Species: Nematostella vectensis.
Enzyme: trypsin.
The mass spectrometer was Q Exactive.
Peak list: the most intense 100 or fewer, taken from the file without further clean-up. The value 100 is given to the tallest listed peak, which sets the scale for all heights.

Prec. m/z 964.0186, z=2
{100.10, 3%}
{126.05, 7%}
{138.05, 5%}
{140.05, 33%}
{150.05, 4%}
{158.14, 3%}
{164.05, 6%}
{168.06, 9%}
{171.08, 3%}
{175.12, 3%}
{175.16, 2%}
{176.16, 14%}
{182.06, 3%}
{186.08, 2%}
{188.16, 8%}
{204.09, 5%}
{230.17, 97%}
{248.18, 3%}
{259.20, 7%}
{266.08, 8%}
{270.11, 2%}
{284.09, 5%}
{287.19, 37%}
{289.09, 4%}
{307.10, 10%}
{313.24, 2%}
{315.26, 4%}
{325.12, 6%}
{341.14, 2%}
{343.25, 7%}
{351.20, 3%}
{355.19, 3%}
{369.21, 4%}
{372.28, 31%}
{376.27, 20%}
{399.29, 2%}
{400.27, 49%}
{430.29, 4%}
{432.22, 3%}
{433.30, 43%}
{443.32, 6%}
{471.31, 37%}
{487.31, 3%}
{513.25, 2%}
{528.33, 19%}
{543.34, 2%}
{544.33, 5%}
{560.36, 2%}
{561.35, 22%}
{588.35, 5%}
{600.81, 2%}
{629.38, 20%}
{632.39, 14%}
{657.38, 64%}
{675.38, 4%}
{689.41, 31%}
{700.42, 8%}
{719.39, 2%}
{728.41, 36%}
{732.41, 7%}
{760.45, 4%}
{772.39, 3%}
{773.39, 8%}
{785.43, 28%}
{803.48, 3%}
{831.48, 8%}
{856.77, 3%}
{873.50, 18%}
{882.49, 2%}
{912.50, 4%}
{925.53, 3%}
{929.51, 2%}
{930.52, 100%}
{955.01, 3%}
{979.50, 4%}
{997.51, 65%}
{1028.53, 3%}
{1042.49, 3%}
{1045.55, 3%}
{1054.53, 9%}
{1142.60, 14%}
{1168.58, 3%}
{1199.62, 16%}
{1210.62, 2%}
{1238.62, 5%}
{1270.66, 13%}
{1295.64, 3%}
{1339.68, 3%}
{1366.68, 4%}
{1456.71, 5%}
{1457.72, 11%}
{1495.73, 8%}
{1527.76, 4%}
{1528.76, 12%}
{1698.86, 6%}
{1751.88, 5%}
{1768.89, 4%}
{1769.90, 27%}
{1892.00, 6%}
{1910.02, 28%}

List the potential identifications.
#1 [+229.1629]-GIAGEAGPDGP[+15.9949]AGAQGK[+229.1629] 0.90

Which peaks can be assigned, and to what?
171.08 [internal GP[+15.9949]]; 230.17 [tag ion]; 259.20 [a1]; 270.11 [internal GPD]; 287.19 [b1]; 341.14 [internal AGPD]; 372.28 [a2]; 376.27 [y1]; 400.27 [b2]; 433.30 [y2]; 443.32 [a3]; 471.31 [b3]; 528.33 [b4]; 543.34 [y3-H2O]; 544.33 [y3-NH3]; 561.35 [y3]; 629.38 [a5]; 632.39 [y4]; 657.38 [b5]; 689.41 [y5]; 700.42 [a6]; 728.41 [b6]; 760.45 [y6]; 785.43 [b7]; 873.50 [y7]; 882.49 [b8]; 930.52 [y8]; 955.01 [p-H2O²⁺]; 979.50 [b9-H2O]; 997.51 [b9]; 1028.53 [y9-NH3]; 1045.55 [y9]; 1054.53 [b10]; 1142.60 [y10]; 1199.62 [y11]; 1210.62 [a12]; 1238.62 [b12]; 1270.66 [y12]; 1295.64 [b13]; 1366.68 [b14]; 1456.71 [y14]; 1527.76 [y15]